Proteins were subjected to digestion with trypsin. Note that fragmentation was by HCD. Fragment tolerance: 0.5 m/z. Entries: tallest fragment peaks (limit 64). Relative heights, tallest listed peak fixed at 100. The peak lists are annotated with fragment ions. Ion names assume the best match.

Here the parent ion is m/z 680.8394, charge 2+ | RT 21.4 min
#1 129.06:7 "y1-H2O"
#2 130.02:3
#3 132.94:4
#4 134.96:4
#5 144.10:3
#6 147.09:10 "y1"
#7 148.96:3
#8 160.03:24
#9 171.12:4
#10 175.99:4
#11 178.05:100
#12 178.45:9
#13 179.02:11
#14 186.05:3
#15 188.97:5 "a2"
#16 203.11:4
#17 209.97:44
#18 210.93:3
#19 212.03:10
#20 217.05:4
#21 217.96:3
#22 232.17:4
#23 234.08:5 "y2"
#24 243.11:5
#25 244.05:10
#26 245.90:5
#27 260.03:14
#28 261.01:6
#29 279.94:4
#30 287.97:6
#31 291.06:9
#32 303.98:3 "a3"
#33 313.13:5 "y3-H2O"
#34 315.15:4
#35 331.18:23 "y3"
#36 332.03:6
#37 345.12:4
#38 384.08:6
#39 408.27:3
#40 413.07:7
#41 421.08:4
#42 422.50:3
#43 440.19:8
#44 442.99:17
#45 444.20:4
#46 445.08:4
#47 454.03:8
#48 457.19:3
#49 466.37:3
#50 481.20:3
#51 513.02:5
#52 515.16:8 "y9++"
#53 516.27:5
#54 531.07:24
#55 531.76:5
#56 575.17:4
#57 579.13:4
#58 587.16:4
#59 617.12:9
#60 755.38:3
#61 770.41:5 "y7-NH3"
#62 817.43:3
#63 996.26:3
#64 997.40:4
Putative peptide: TDDNKQNTLPSK, probability 0.90
Modified residues: none | Chemical formula: C55H93N17O23 | Calculated monoisotopic mass: 1359.6630 Da | Precursor error: +0.9 ppm | Cleavages seen: 4 of 11 | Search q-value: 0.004